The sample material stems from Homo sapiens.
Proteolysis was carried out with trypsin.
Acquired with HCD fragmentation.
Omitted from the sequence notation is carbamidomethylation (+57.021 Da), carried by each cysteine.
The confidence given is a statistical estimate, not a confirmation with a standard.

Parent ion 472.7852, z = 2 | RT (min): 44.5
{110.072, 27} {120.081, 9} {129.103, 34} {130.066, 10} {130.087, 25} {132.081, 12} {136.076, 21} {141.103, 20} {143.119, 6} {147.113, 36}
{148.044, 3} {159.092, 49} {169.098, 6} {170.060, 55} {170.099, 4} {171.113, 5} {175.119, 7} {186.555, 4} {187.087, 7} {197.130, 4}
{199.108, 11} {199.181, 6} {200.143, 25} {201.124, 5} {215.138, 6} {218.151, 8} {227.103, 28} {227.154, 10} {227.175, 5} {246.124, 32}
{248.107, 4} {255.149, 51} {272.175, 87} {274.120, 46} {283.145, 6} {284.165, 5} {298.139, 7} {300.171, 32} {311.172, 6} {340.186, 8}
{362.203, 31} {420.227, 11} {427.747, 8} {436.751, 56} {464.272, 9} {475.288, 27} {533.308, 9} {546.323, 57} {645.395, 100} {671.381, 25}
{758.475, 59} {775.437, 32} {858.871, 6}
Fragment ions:
m/z 147.113: y(1)
m/z 218.151: y(2)
m/z 362.203: y(4)
m/z 475.288: y(5)
m/z 546.323: y(6)
m/z 645.395: y(7)
m/z 758.475: y(8)
m/z 300.171: b(2)
m/z 129.103: y(1)-H2O
m/z 130.087: y(1)-NH3
m/z 201.124: y(2)-NH3
m/z 272.175: a(2)
m/z 464.272: prec-NH3^2+
m/z 143.119: internal VA-CO
m/z 171.113: internal VA
m/z 159.092: imm(W)
Ranked matches:
1. WLVALGSAK	0.99
Formula: C45H73N11O11
Theoretical neutral mass: 943.5491 Da
Bond coverage: 7 of 8
Protein: Pleckstrin homology domain-containing family A member 8 (PLEKHA8, Q96JA3)
Location: 84-92
Order taken from the database: G6-S7